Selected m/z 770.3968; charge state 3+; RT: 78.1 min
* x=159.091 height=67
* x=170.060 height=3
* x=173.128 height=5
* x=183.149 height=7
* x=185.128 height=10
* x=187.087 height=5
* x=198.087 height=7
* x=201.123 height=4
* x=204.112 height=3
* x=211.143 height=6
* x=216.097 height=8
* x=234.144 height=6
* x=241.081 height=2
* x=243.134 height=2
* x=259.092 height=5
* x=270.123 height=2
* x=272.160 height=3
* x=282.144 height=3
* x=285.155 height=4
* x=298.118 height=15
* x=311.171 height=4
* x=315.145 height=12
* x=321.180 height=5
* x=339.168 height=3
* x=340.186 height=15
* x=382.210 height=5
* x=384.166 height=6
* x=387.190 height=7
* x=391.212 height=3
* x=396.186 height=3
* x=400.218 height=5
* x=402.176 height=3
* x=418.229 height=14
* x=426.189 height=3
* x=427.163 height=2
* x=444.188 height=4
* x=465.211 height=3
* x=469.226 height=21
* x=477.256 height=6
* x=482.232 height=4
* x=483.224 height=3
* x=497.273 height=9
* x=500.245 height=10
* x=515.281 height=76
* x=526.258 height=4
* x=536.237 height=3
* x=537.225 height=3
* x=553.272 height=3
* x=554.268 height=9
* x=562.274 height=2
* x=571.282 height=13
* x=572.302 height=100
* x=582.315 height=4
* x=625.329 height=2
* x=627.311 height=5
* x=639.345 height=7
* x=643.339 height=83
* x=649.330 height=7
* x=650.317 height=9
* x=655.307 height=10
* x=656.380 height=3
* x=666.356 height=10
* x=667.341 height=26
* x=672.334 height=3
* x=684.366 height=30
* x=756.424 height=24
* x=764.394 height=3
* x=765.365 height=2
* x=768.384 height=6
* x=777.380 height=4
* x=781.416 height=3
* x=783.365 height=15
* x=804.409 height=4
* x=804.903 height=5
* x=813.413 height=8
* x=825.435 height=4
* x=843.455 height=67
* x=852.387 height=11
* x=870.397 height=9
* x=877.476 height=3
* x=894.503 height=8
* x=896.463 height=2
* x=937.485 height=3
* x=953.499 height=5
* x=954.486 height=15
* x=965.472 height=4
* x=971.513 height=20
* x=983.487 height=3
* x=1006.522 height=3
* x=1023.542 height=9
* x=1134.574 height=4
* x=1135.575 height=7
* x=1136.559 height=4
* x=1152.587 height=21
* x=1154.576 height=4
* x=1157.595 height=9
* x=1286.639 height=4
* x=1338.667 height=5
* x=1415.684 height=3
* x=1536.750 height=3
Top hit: LASQGNLPLEEWQSLAGPPSSK - 99%
Calculated monoisotopic mass: 2308.1699 Da; Mass error: -0.6 ppm; Cleavages seen: 18 of 21; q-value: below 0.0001; From protein: Peroxisomal bifunctional enzyme (EHHADH, A0AAA9SND8); Protein positions: 701-722; Residues the ladder does not order: L1-A2, G5-N6, S21-K22
Peaks accounted for: y2 (234.144) | y3 (321.180) | y4 (418.229) | y5 (515.281) | y6 (572.302) | y7 (643.339) | y8 (756.424) | y9 (843.455) | y10 (971.513) | y11 (1157.595) | y12 (1286.639) | y13 (1415.684) | y15 2+ (813.413) | b2 (185.128) | b3 (272.160) | b4 (400.218) | b6 (571.282) | b7 (684.366) | b8 (781.416) | b9 (894.503) | b10 (1023.542) | b11 (1152.587) | b12 (1338.667) | y5-H2O (497.273) | y7-H2O (625.329) | y10-H2O (953.499) | y10-NH3 (954.486) | y10-H2O 2+ (477.256) | y15-H2O 2+ (804.409) | y15-NH3 2+ (804.903) | b4-H2O (382.210) | b6-H2O (553.272) | b7-H2O (666.356) | b7-NH3 (667.341) | b9-NH3 (877.476) | b10-NH3 (1006.522) | b11-H2O (1134.574) | precursor-H2O 3+ (764.394) | internal SL-CO (173.128) | internal LP-CO (183.149) | internal SQ-H2O (198.087) | internal SL (201.123) | internal LP (211.143) | internal SQ (216.097) | internal EE-H2O (241.081) | internal LE (243.134) | internal EE (259.092) | internal PPS (282.144) | internal GNL (285.155) | internal WQ (315.145) | internal GPPS (339.168) | internal PLE (340.186) | internal WQS-H2O (384.166) | internal WQS (402.176) | internal EWQ (444.188) | internal PLEE (469.226) | internal PLEEW (655.307) | internal PLEEWQ (783.365) | W immonium (159.091)

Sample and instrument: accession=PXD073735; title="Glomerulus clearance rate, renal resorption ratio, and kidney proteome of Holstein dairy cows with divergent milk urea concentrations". Sample: Bos taurus. Recorded for this sample: strain: German Holstein; material: kidney cortex and medulla; medium: total mixed ration, 15% crude protein. Protease used: trypsin. Mass spectrometer: Q Exactive HF.